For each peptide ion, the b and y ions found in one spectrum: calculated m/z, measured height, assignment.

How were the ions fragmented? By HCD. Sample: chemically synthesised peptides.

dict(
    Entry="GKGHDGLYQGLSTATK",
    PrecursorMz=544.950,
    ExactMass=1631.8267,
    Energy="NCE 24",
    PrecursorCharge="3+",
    data=[(147.113, 341, "y(1)"), (186.124, 272, "b(2)"), (190.606, 40, "b(4)++"), (248.119, 92, "b(5)++"), (248.160, 400, "y(2)"), (276.630, 47, "b(6)++"), (310.684, 188, "y(6)++"), (319.198, 268, "y(3)"), (333.172, 872, "b(7)++"), (339.195, 98, "y(7)++"), (380.204, 271, "b(4)"), (403.224, 1297, "y(8)++"), (414.704, 4419, "b(8)++"), (420.245, 622, "y(4)"), (478.733, 7734, "b(9)++"), (484.756, 1400, "y(9)++"), (495.231, 454, "b(5)"), (507.244, 1815, "b(10)++"), (507.277, 2793, "y(5)"), (552.253, 228, "b(6)"), (563.786, 1719, "b(11)++"), (569.809, 142, "y(11)++"), (607.302, 390, "b(12)++"), (620.361, 1380, "y(6)"), (627.322, 83, "y(12)++"), (665.337, 2390, "b(7)"), (677.383, 9999, "y(7)"), (693.344, 236, "b(14)++"), (695.852, 109, "y(13)++"), (724.362, 754, "y(14)++"), (743.868, 331, "b(15)++"), (788.410, 1411, "y(15)++"), (805.441, 2780, "y(8)"), (828.400, 2171, "b(8)"), (956.458, 235, "b(9)"), (968.505, 602, "y(9)"), (1013.480, 297, "b(10)"), (1138.610, 81, "y(11)")]
)

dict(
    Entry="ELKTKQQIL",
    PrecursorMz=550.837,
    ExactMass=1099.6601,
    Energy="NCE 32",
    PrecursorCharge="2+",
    data=[(132.102, 4104, "y(1)"), (243.134, 3171, "b(2)"), (245.186, 7079, "y(2)"), (371.229, 1478, "b(3)"), (428.748, 2059, "b(7)++"), (429.774, 7963, "y(7)++"), (472.277, 2406, "b(4)"), (485.290, 4643, "b(8)++"), (486.316, 3894, "y(8)++"), (501.303, 1061, "y(4)"), (600.372, 1933, "b(5)"), (629.398, 3830, "y(5)"), (728.430, 4047, "b(6)"), (730.446, 8666, "y(6)"), (856.489, 4209, "b(7)"), (858.541, 9999, "y(7)"), (969.573, 924, "b(8)")]
)

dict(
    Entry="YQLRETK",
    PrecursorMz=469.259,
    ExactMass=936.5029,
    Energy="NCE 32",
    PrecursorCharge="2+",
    data=[(147.113, 6948, "y(1)"), (248.160, 4218, "y(2)"), (292.129, 3042, "b(2)"), (387.727, 945, "y(6)++"), (533.304, 1307, "y(4)"), (646.388, 9999, "y(5)"), (690.357, 1308, "b(5)"), (774.447, 1789, "y(6)")]
)

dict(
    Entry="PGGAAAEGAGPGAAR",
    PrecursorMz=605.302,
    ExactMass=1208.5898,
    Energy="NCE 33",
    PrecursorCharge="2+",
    data=[(155.081, 6860, "b(2)"), (175.119, 5629, "y(1)"), (212.103, 6420, "b(3)"), (283.140, 6899, "b(4)"), (354.177, 5414, "b(5)"), (425.214, 2099, "b(6)"), (471.267, 2922, "y(5)"), (528.289, 3640, "y(6)"), (556.776, 2561, "y(14)++"), (656.347, 9999, "y(8)"), (785.390, 8119, "y(9)"), (856.427, 6904, "y(10)"), (927.464, 4331, "y(11)"), (1112.544, 4697, "y(14)")]
)

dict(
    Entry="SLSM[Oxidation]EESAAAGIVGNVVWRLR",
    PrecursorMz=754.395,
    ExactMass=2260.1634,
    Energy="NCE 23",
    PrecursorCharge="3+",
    data=[(175.119, 244, "y(1)"), (201.123, 3278, "b(2)"), (288.155, 887, "b(3)"), (435.191, 583, "b(4)"), (549.830, 271, "y(9)++"), (564.233, 641, "b(5)"), (634.883, 652, "y(11)++"), (670.401, 794, "y(12)++"), (693.276, 401, "b(6)"), (705.920, 1937, "y(13)++"), (741.439, 2224, "y(14)++"), (784.955, 4960, "y(15)++"), (849.476, 5309, "y(16)++"), (913.997, 7556, "y(17)++"), (987.515, 2929, "y(18)++"), (1031.031, 9999, "y(19)++")]
)

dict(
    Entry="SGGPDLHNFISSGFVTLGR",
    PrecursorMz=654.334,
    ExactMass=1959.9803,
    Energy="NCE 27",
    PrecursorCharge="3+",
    data=[(145.061, 673, "b(2)"), (175.119, 140, "y(1)"), (202.082, 250, "b(3)"), (232.140, 595, "y(2)"), (273.174, 514, "y(5)++"), (345.224, 921, "y(3)"), (446.272, 5336, "y(4)"), (462.251, 337, "y(9)++"), (463.212, 1800, "b(9)++"), (519.754, 1048, "b(10)++"), (545.341, 4802, "y(5)"), (563.270, 763, "b(11)++"), (635.297, 856, "b(13)++"), (664.305, 218, "b(7)"), (692.409, 2408, "y(6)"), (708.831, 333, "b(14)++"), (717.878, 282, "y(13)++"), (749.430, 4106, "y(7)"), (774.420, 284, "y(14)++"), (778.348, 633, "b(8)"), (836.462, 3432, "y(8)"), (880.460, 646, "y(16)++"), (908.971, 881, "y(17)++"), (923.495, 9999, "y(9)"), (925.416, 4626, "b(9)"), (1036.579, 532, "y(10)"), (1038.500, 2308, "b(10)"), (1125.532, 723, "b(11)"), (1269.586, 914, "b(13)"), (1416.654, 310, "b(14)")]
)

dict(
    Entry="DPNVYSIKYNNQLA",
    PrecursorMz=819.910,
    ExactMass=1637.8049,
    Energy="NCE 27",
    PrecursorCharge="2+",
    data=[(203.139, 2500, "y(2)"), (213.087, 2512, "b(2)"), (327.130, 9574, "b(3)"), (426.198, 9950, "b(4)"), (589.262, 3381, "b(5)"), (654.815, 1838, "b(11)++"), (676.294, 1498, "b(6)"), (718.844, 1889, "b(12)++"), (775.386, 2379, "b(13)++"), (850.442, 2351, "y(7)"), (963.526, 1522, "y(8)"), (1050.558, 3276, "y(9)"), (1213.621, 9999, "y(10)"), (1308.622, 1411, "b(11)")]
)